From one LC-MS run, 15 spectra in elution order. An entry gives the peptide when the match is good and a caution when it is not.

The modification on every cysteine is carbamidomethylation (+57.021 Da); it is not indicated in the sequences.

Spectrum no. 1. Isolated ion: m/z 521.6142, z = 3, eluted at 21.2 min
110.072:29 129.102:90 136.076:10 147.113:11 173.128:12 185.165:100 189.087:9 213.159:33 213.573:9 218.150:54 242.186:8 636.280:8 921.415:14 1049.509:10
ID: IVSTLKDGISSEN(+0.98)AK - 0.45; IVSTIKDGISSEN(+0.98)AK - 0.45
Peak annotations for the first candidate: 129.102 is y_1-H2O, 147.113 is y_1, 185.165 is a_2, 189.087 is int(ST), 213.159 is b_2, 218.150 is y_2, 242.186 is int(LK), 636.280 is y_6, 921.415 is y_9, 1049.509 is y_10

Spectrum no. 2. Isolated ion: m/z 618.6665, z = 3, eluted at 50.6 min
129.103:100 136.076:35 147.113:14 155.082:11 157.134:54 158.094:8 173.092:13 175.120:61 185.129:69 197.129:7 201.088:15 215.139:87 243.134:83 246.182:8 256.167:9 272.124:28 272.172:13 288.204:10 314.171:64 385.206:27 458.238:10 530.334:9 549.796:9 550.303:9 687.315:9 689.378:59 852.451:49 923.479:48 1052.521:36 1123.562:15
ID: LEAAIAADPEARDEILR at M+1 - 0.99
Modifications: none
Peak annotations: 157.134 is int(AI-CO), 158.094 is y_1-NH3, 173.092 is int(EA-CO), 175.120 is y_1, 185.129 is int(AI), 201.088 is int(EA), 215.139 is a_2, 243.134 is b_2, 256.167 is int(AAI), 272.124 is int(EAA), 288.204 is y_2, 314.171 is b_3, 385.206 is b_4, 530.334 is y_4, 549.796 is y_9++, 550.303 is y_9++ isotope, 852.451 is b_9, 1052.521 is b_11

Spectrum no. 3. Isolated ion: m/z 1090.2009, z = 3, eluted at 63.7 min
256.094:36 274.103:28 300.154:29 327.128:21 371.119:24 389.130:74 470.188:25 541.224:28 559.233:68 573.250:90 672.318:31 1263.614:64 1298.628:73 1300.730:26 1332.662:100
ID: AIDGTDVPVVAQ(+0.98)SICVHGDSPGSVAMAAETRR at M+1 - 0.40; AIDGTDVPVVAQSICVHGDSPGSVAMAAETRR at M+2 - 0.15; none of these - 0.45
Peak annotations for the first candidate: 256.094 is int(DGT-H2O), 274.103 is int(DGT), 300.154 is b_3, 389.130 is int(DGTD), 573.250 is b_6, 672.318 is b_7, 1298.628 is y_25++, 1332.662 is y_13

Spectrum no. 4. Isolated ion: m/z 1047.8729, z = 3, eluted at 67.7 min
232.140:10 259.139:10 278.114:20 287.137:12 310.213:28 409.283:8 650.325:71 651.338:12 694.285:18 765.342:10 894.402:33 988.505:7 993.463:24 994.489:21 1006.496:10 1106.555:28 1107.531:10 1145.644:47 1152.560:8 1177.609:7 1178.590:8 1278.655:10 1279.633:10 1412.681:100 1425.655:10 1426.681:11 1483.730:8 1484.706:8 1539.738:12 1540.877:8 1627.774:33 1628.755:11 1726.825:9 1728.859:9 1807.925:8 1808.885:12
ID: GYRDSDAKLPLVVVGSAPYSAGYTQEIQR at M+1 - 0.90
Modifications: none
Peak annotations: 310.213 is int(PLV), 409.283 is int(PLVV), 694.285 is b_6, 994.489 is y_8, 1006.496 is b_9, 1152.560 is y_10, 1412.681 is y_12, 1483.730 is y_13, 1627.774 is y_15, 1726.825 is y_16, 1807.925 is y_17-H2O, 1808.885 is y_17-NH3

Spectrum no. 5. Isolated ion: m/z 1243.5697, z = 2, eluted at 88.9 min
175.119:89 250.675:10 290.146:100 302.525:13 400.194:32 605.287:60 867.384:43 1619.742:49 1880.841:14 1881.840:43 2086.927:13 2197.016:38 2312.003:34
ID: RQDEIGTPFCVTVDFDSLDDR at M+1 - 0.70; RQ(+0.98)DEIGTPFCVTVDFDSLDDR - 0.20
From protein: Glycine--tRNA ligase (NMQ05_16380, A0ACD4B4R8); Position in protein: 410-430
Peak annotations for the first candidate: 175.119 is y_1, 290.146 is y_2, 400.194 is b_3, 605.287 is y_5, 867.384 is y_7, 1880.841 is b_16, 1881.840 is b_16 isotope, 2312.003 is y_20-NH3

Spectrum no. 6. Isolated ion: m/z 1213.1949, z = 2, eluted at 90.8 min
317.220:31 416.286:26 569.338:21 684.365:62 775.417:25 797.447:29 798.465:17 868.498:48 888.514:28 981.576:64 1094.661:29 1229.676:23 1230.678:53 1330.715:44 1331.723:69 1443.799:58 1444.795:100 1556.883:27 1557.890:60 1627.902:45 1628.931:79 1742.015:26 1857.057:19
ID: KAQLQDIAILTGGQVITEEVGLK at M+1 - 0.99
Modifications: none
Peak annotations: 317.220 is y_3, 416.286 is y_4, 569.338 is b_5, 684.365 is b_6, 775.417 is y_7, 797.447 is b_7, 868.498 is b_8, 888.514 is y_8, 981.576 is b_9, 1094.661 is b_10, 1229.676 is y_12, 1230.678 is y_12 isotope, 1330.715 is y_13, 1331.723 is y_13 isotope, 1443.799 is y_14, 1444.795 is y_14 isotope, 1556.883 is y_15, 1557.890 is y_15 isotope, 1627.902 is y_16

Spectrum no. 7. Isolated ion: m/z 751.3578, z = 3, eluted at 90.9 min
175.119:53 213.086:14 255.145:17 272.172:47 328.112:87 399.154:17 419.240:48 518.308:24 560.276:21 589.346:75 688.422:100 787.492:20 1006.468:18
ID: YGVAADEAASAPDDMVVAVFPR at M+1 - 0.70; YGVAGDDAVAAPDDM(+15.99)VVAVFPR at M+1 - 0.20
Peak annotations for the first candidate: 175.119 is y_1, 213.086 is int(PD), 255.145 is y_2-NH3, 272.172 is y_2, 399.154 is int(APDD), 419.240 is y_3, 518.308 is y_4, 589.346 is y_5, 688.422 is y_6, 787.492 is y_7

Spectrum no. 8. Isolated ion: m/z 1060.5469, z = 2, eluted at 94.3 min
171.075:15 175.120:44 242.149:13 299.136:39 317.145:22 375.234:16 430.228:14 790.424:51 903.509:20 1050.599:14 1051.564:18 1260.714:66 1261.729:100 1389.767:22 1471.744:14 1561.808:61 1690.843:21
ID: STQLEGDQ(+0.98)PLFITQWTVR - 0.90
Modifications: deamidation on Q8
Peak annotations: 171.075 is b_2-H2O, 175.120 is y_1, 242.149 is int(QL), 299.136 is b_3-H2O, 317.145 is b_3, 375.234 is y_3, 430.228 is b_4, 790.424 is y_6, 903.509 is y_7, 1260.714 is y_10, 1389.767 is y_11, 1561.808 is y_13, 1690.843 is y_14

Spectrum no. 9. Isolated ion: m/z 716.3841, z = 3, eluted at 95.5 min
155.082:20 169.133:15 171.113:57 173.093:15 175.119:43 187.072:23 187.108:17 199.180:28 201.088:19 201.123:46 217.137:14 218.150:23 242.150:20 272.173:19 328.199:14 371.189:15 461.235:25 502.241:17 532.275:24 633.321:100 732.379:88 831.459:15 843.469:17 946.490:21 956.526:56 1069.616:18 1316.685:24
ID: GLAEMLKGGVIMDVVTADQAK at M+1 - 0.99
Modifications: none
Peak annotations: 155.082 is int(TA-H2O), 171.113 is b_2, 173.093 is int(TA), 187.072 is int(AD), 201.088 is int(AE), 201.123 is y_2-NH3, 218.150 is y_2, 242.150 is b_3, 328.199 is y_3-H2O, 371.189 is b_4, 461.235 is y_4, 502.241 is b_5, 532.275 is y_5, 633.321 is y_6, 732.379 is y_7, 831.459 is y_8, 946.490 is y_9, 956.526 is b_10, 1069.616 is b_11

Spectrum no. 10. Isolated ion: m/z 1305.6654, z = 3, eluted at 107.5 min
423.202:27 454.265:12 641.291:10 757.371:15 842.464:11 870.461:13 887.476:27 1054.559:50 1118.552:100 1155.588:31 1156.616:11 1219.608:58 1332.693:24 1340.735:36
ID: LVNNFWLPEKVPLSNDVQSWNTLTPDEQLLTM(+15.99)R at M+1 - 0.45; LVNNFWLPEKVPLSN(+0.98)DVQSWNTLTPDEQLLTM(+15.99)R - 0.05; none of these - 0.50
Peak annotations for the first candidate: 423.202 is y_3, 454.265 is int(PEKV), 757.371 is b_6-NH3, 870.461 is b_7-NH3, 887.476 is b_7, 1054.559 is y_9-CH4SO, 1118.552 is y_9, 1219.608 is y_10, 1332.693 is y_11, 1340.735 is b_11

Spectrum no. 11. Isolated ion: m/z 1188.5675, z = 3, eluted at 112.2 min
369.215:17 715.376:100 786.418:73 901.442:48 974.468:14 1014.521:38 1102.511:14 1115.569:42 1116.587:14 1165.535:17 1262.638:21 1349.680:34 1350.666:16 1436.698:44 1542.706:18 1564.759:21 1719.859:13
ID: GTESGLSGGGGYAAFVM(+15.99)PTVAAGASSFTLDAPAGSLDR at M+2 - 0.90
Modifications: oxidation on M17
Peak annotations: 369.215 is int(PTVA), 715.376 is y_7, 786.418 is y_8, 901.442 is y_9, 1014.521 is y_10, 1115.569 is y_11, 1165.535 is b_14, 1262.638 is y_12, 1349.680 is y_13, 1436.698 is y_14, 1564.759 is y_16

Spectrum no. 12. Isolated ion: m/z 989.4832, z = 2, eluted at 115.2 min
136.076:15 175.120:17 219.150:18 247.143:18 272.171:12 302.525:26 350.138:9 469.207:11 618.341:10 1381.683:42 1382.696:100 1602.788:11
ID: VFEGYPLQYFDLGWSR at M+1 - 0.90
Modifications: none
Peak annotations: 136.076 is Imm-Y, 175.120 is y_1, 219.150 is a_2, 247.143 is b_2, 618.341 is y_5, 1381.683 is y_11, 1382.696 is y_11 isotope

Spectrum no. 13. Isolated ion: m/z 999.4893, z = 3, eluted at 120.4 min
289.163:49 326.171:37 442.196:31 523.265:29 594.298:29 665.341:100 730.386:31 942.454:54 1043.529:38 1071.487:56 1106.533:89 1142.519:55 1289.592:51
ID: AAIDGTPVSAIVGDDPVEFAENYAAAYGGR - 0.45; AALDGTPVSAIVGDDPVEFAENYAAAYGGR - 0.45
Peak annotations for the first candidate: 289.163 is y_3, 326.171 is int(PVE), 523.265 is y_5, 594.298 is y_6, 665.341 is y_7, 942.454 is y_9, 1071.487 is y_10, 1142.519 is y_11, 1289.592 is y_12

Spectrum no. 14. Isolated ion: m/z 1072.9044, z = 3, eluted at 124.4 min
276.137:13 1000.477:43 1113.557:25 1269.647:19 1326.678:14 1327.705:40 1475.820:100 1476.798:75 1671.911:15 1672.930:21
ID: LPTAWSSQELVGFQPVPTTGLSFLDVGVAAK at M+1 - 0.55; none of these - 0.45
Peak annotations: 1000.477 is b_9, 1113.557 is b_10, 1269.647 is b_12, 1475.820 is y_15, 1671.911 is y_17

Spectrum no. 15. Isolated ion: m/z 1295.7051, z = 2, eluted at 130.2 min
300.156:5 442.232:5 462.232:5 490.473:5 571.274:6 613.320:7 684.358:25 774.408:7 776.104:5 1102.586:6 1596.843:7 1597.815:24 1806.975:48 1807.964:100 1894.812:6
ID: DAILEAAVPLPVSPDVLDIVGTGGDR at M+1 - 0.60; none of these - 0.40
Peak annotations: 300.156 is b_3, 613.320 is b_6, 684.358 is b_7, 774.408 is y_8, 1596.843 is y_16, 1806.975 is y_18, 1807.964 is y_18 isotope

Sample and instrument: In terms of species, the sample is from Microbacterium sp. The sample: strain: HG3. Digestion enzyme: trypsin. Instrument | Q Exactive HF.